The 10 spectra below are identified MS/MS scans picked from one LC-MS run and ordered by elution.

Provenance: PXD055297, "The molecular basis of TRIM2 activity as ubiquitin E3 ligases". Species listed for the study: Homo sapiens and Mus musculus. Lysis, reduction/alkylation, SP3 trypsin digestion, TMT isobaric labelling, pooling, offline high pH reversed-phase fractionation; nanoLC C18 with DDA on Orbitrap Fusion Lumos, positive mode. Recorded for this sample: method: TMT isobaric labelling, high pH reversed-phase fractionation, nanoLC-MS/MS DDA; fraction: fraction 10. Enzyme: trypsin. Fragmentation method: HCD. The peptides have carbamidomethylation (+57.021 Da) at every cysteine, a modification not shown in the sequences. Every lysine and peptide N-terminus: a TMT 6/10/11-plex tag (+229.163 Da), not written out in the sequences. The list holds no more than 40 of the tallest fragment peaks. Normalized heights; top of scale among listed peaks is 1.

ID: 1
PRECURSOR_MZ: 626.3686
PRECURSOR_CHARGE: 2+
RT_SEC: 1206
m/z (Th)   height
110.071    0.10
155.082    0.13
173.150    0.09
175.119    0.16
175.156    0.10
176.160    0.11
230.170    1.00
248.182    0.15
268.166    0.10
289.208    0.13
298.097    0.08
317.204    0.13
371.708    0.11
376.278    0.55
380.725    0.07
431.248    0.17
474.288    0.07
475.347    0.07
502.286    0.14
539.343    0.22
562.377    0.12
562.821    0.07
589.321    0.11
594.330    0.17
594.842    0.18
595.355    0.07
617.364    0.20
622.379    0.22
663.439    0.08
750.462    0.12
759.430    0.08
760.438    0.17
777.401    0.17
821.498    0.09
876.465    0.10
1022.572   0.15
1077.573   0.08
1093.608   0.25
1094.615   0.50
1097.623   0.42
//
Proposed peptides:
#1 SNASTSVK: 99%
PTMs: only the fixed ones
Formula: C47[13C]8H96N12[15N]2O18
Source protein: Probable JmjC domain-containing histone demethylation protein 2C (Jmjd1c, Q69ZK6)
Protein positions: 788-795
Annotation:
- 230.170: tag ion
- 289.208: a1
- 317.204: b1
- 376.278: y1
- 431.248: b2
- 474.288: a3
- 475.347: y2
- 502.286: b3
- 562.377: y3
- 589.321: b4
- 617.364: precursor-H2O^2
- 750.462: y5
- 777.401: b6
- 821.498: y6
- 876.465: b7

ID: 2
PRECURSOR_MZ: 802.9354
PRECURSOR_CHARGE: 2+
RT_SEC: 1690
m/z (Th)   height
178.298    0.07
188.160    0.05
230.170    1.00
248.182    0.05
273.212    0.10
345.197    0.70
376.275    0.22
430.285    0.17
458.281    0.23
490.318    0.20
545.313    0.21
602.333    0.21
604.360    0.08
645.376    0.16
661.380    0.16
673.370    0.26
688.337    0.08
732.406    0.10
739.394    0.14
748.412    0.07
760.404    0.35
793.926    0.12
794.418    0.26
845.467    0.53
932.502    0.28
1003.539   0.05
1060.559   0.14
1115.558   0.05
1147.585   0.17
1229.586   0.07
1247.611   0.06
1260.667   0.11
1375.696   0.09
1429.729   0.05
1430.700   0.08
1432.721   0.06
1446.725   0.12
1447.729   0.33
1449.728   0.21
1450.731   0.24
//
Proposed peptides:
#1 DLSGASPSGNNK: 99%
PTMs: only the fixed ones
Formula: C61[13C]8H115N17[15N]2O24
Source protein: Homeobox protein Hox-A6 (Hoxa6, P09092)
Protein positions: 84-95
Annotation:
- 230.170: tag ion
- 345.197: b1
- 376.275: y1
- 430.285: a2
- 458.281: b2
- 490.318: y2
- 545.313: b3
- 602.333: b4
- 604.360: y3
- 645.376: a5
- 661.380: y4
- 673.370: b5
- 732.406: a6
- 748.412: y5
- 760.404: b6
- 793.926: precursor-H2O^2
- 794.418: precursor-NH3^2
- 845.467: y6
- 932.502: y7
- 1003.539: y8
- 1060.559: y9
- 1115.558: b10
- 1147.585: y10
- 1229.586: b11
- 1260.667: y11

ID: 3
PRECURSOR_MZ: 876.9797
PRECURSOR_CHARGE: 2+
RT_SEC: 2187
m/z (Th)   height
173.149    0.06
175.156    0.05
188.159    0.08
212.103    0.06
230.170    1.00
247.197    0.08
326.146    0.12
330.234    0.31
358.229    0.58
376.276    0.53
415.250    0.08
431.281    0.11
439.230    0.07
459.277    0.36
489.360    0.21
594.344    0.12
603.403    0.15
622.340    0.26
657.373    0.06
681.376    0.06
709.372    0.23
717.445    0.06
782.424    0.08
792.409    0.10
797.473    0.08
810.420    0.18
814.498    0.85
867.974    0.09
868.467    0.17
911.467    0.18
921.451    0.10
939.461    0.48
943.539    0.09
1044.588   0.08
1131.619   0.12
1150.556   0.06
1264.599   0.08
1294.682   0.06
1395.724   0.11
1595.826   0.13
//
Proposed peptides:
#1 QTYSTEPNNLK: 99%
PTMs: only the fixed ones
Formula: C71[13C]8H127N17[15N]2O25
Annotation:
- 212.103: internal-PN
- 230.170: tag ion
- 326.146: internal-PNN
- 330.234: a1
- 358.229: b1
- 376.276: y1
- 431.281: a2
- 439.230: internal-PNNL
- 459.277: b2
- 489.360: y2
- 594.344: a3
- 603.403: y3
- 622.340: b3
- 681.376: a4
- 709.372: b4
- 717.445: y4
- 782.424: a5
- 792.409: b5-H2O
- 797.473: y5-NH3
- 810.420: b5
- 814.498: y5
- 867.974: precursor-H2O^2
- 868.467: precursor-NH3^2
- 911.467: a6
- 921.451: b6-H2O
- 939.461: b6
- 943.539: y6
- 1044.588: y7
- 1131.619: y8
- 1150.556: b8
- 1264.599: b9
- 1294.682: y9
- 1395.724: y10

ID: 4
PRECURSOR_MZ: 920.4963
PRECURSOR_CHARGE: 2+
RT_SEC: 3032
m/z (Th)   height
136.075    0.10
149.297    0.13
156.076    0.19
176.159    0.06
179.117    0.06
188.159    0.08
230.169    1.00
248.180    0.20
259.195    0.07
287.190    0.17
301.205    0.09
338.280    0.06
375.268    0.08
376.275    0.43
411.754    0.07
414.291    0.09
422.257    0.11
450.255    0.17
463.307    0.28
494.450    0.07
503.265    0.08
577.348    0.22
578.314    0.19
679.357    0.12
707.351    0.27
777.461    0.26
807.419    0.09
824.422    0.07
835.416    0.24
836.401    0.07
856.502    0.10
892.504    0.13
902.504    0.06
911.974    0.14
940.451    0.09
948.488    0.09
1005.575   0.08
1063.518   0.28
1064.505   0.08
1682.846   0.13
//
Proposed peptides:
#1 GYQEQIDSLNSK: 99%
PTMs: only the fixed ones
Formula: C74[13C]8H132N18[15N]2O27
Source protein: Nesprin-1 (Syne1, Q6ZWR6)
Protein positions: 5799-5810
Annotation:
- 136.075: immonium Y
- 230.169: tag ion
- 259.195: a1
- 287.190: b1
- 376.275: y1
- 422.257: a2
- 450.255: b2
- 463.307: y2
- 577.348: y3
- 578.314: b3
- 679.357: a4
- 707.351: b4
- 777.461: y5
- 807.419: a5
- 835.416: b5
- 892.504: y6
- 911.974: precursor-NH3^2
- 948.488: b6
- 1005.575: y7
- 1063.518: b7

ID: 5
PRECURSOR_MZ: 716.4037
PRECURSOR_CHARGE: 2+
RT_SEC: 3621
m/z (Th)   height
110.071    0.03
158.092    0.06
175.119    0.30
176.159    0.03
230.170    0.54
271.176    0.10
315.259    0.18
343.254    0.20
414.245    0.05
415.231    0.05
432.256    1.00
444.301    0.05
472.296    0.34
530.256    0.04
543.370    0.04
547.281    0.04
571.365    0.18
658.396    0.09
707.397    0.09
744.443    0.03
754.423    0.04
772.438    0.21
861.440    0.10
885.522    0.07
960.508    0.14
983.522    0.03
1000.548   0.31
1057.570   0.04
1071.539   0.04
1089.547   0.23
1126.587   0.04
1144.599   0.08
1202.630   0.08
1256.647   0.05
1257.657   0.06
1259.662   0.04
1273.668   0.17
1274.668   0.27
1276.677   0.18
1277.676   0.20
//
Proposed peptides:
#1 IEVSNLDGSLR: 99%
PTMs: only the fixed ones
Formula: C58[13C]4H107N16[15N]O21
Annotation:
- 158.092: y1-NH3
- 175.119: y1
- 230.170: tag ion
- 271.176: y2-NH3
- 315.259: a1
- 343.254: b1
- 414.245: y4-H2O
- 415.231: y4-NH3
- 432.256: y4
- 444.301: a2
- 472.296: b2
- 530.256: y5-NH3
- 543.370: a3
- 547.281: y5
- 571.365: b3
- 658.396: b4
- 707.397: precursor-H2O^2
- 744.443: a5
- 754.423: b5-H2O
- 772.438: b5
- 861.440: y8
- 885.522: b6
- 960.508: y9
- 983.522: b7-NH3
- 1000.548: b7
- 1057.570: b8
- 1071.539: y10-H2O
- 1089.547: y10
- 1126.587: b9-H2O
- 1144.599: b9

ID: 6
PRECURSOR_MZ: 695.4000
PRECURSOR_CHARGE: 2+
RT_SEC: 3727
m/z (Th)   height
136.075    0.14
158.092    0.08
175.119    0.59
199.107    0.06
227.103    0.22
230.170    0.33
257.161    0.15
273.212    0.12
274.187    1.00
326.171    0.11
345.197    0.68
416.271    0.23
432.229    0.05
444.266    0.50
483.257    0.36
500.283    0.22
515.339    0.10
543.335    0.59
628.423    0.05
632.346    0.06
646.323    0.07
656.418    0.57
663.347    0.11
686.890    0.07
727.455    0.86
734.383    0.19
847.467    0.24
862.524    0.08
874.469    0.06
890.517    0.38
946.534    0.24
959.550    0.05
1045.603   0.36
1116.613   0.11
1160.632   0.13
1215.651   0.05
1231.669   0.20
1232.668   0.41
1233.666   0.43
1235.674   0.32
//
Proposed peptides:
#1 DVVLAYPEVR: 99%
PTMs: only the fixed ones
Formula: C61[13C]4H105N14[15N]O18
Source protein: ATP-dependent RNA helicase A (Dhx9, O70133)
Protein positions: 531-540
Annotation:
- 136.075: immonium Y
- 158.092: y1-NH3
- 175.119: y1
- 199.107: internal-PE-CO
- 227.103: internal-PE
- 230.170: tag ion
- 257.161: y2-NH3
- 274.187: y2
- 326.171: internal-PEV
- 345.197: b1
- 416.271: a2
- 444.266: b2
- 483.257: y4-NH3
- 500.283: y4
- 515.339: a3
- 543.335: b3
- 628.423: a4
- 646.323: y5-NH3
- 656.418: b4
- 663.347: y5
- 686.890: precursor-NH3^2
- 727.455: b5
- 734.383: y6
- 847.467: y7
- 862.524: a6
- 890.517: b6
- 946.534: y8
- 1045.603: y9
- 1116.613: b8

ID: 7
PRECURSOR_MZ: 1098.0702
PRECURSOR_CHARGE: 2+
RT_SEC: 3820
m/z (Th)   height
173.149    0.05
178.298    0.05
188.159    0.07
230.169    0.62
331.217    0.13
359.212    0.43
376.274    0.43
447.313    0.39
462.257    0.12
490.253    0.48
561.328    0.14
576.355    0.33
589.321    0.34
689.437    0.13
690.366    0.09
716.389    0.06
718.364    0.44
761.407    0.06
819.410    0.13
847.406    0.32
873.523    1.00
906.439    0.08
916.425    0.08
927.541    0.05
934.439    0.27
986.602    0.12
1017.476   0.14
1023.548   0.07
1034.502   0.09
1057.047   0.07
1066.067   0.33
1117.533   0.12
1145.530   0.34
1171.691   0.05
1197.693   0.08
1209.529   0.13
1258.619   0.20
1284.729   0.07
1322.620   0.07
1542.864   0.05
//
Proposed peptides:
#1 EMVEESM(+15.99)QLPSIEAK: 99%
PTMs: oxidation on M7
Formula: C88[13C]8H161N19[15N]2O32S2
Annotation:
- 230.169: tag ion
- 331.217: a1
- 359.212: b1
- 376.274: y1
- 447.313: y2
- 462.257: a2
- 490.253: b2
- 561.328: a3
- 576.355: y3
- 589.321: b3
- 689.437: y4
- 690.366: a4
- 718.364: b4
- 819.410: a5
- 847.406: b5
- 873.523: y6
- 906.439: a6
- 916.425: b6-H2O
- 934.439: b6
- 986.602: y7
- 1017.476: b7-CH4SO
- 1066.067: precursor-CH4SO^2
- 1145.530: b8-CH4SO
- 1209.529: b8
- 1258.619: b9-CH4SO
- 1284.729: y10-CH4SO
- 1322.620: b9

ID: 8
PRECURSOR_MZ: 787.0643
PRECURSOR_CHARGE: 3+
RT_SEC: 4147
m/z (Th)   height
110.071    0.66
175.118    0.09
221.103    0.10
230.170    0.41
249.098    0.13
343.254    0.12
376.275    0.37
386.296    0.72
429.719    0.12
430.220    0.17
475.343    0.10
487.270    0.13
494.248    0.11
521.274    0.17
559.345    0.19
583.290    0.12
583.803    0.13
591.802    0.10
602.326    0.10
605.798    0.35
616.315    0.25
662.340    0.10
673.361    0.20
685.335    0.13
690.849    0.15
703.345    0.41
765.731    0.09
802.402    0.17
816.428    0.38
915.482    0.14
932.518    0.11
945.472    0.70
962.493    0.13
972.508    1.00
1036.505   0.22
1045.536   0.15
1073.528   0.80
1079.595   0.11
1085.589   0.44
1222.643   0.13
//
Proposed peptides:
#1 EGAESLEQHLGLEALM(+15.99)SSGR: 99%
PTMs: oxidation on M16
Formula: C95[13C]4H164N27[15N]O36S
Annotation:
- 110.071: immonium H
- 175.118: y1
- 230.170: tag ion
- 487.270: b3
- 602.326: y6-CH4SO
- 605.798: b9^2
- 616.315: b4
- 662.340: b10^2
- 673.361: y7-CH4SO
- 685.335: b5-H2O
- 690.849: b11^2
- 703.345: b5
- 765.731: precursor-CH4SO^3
- 802.402: y8-CH4SO
- 816.428: b6
- 915.482: y9-CH4SO
- 945.472: b7
- 972.508: y10-CH4SO
- 1036.505: y10
- 1045.536: a8
- 1073.528: b8
- 1085.589: y11-CH4SO
- 1222.643: y12-CH4SO

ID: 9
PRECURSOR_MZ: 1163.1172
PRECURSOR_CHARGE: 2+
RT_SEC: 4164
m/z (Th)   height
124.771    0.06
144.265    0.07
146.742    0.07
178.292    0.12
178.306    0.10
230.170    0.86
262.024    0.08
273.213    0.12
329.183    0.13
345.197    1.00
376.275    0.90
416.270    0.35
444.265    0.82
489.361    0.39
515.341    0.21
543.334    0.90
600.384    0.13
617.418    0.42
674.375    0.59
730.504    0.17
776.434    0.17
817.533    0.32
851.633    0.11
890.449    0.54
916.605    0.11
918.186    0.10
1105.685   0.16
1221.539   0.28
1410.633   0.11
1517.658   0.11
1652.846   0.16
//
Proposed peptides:
#1 DVVMTDSEDSTVSIQIK: 99%
PTMs: only the fixed ones
Formula: C93[13C]8H171N21[15N]2O36S
Annotation:
- 230.170: tag ion
- 329.183: internal-SIQ
- 345.197: b1
- 376.275: y1
- 416.270: a2
- 444.265: b2
- 489.361: y2
- 515.341: a3
- 543.334: b3
- 600.384: y3-NH3
- 617.418: y3
- 674.375: b4
- 730.504: y4
- 817.533: y5
- 890.449: b6
- 916.605: y6
- 1221.539: b9

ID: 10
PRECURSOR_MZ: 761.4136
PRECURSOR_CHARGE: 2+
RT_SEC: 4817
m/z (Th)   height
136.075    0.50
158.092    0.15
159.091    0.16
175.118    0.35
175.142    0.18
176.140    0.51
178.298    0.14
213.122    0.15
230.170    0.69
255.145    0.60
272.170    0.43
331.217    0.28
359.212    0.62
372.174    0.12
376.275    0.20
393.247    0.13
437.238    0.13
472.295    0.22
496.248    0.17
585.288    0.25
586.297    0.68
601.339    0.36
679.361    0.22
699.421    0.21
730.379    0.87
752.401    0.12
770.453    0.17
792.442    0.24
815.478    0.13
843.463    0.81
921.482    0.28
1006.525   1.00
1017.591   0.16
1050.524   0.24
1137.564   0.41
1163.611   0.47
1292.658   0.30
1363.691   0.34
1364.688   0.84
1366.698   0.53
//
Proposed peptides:
#1 ELEEIYMLPR: 99%
PTMs: only the fixed ones
Formula: C66[13C]4H113N14[15N]O20S
Annotation:
- 136.075: immonium Y
- 158.092: y1-NH3
- 175.118: y1
- 230.170: tag ion
- 255.145: y2-NH3
- 272.170: y2
- 331.217: a1
- 359.212: b1
- 372.174: internal-LEE
- 472.295: b2
- 601.339: b3
- 679.361: y5
- 730.379: b4
- 752.401: precursor-H2O^2
- 792.442: y6
- 843.463: b5
- 921.482: y7
- 1006.525: b6
- 1050.524: y8
- 1137.564: b7
- 1163.611: y9